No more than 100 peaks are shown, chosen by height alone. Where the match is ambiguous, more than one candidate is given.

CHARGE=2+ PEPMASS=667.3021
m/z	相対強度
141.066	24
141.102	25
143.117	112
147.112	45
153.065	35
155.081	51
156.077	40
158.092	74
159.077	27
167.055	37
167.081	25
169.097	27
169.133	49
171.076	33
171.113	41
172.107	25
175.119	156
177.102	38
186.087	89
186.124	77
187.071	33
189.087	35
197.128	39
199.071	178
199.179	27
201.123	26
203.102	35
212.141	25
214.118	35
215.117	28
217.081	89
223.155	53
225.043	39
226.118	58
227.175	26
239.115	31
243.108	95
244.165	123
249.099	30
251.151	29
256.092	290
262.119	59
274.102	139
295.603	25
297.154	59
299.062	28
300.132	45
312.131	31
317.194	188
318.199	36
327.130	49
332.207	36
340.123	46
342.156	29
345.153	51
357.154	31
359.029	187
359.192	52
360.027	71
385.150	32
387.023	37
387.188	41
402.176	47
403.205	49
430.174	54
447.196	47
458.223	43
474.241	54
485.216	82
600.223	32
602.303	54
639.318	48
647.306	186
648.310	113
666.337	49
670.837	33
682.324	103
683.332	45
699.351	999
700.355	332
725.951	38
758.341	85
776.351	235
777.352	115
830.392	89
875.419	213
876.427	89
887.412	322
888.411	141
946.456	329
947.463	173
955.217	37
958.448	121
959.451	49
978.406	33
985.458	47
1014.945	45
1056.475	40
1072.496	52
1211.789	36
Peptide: GGFNAGMPGAAGGGGR
Match confidence: highly likely, 90%
Molecular formula: C54H84N20O18S
Precursor error: -7.2 ppm
Bonds covered: 9 of 15
Source protein: Single-strand telomeric DNA-binding protein GBP2 (MMYC01_204957, A0A175W484)
Residues: 152-167
Taxon: Madurella mycetomatis
Neutral mass: 1332.590 Da
Cleavage: one end was not made by the enzyme
Order not shown by the fragments: G1-F3, G9-A10
Labelled peaks:
m/z 175.12: y1 +R
m/z 403.21: y5
m/z 474.24: y6 +A
m/z 602.30: y8 +GA
m/z 699.35: y9 +P
m/z 830.39: y10 +M
m/z 887.41: y11 +G
m/z 958.45: y12 +A
m/z 1072.50: y13 +N
m/z 262.12: b3 +GGF
m/z 447.20: b5 +NA
m/z 158.09: y1-17
m/z 215.12: y2-17
m/z 682.32: y9-17
m/z 430.17: b5-17
m/z 186.09: AGG internal
m/z 226.12: PGA internal
m/z 243.11: NAG internal
m/z 297.15: PGAA internal
m/z 683.33: y9-17+i
m/z 700.36: y9+i
m/z 888.41: y11+i
m/z 959.45: y12+i

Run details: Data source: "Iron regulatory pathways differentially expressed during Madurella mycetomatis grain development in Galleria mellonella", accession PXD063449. Sample origin: Madurella mycetomatis. Sample details: strain: MM55; material: mycelia; treatment: iron limitation; time: 7 days; medium: iron-deplete yeast nitrogen base with glucose and glutamine, pH 6.5; extract: SDS lysate, FASP tryptic digest. Enzyme used for proteolysis: trypsin. Run on Q Exactive, fragmented with HCD.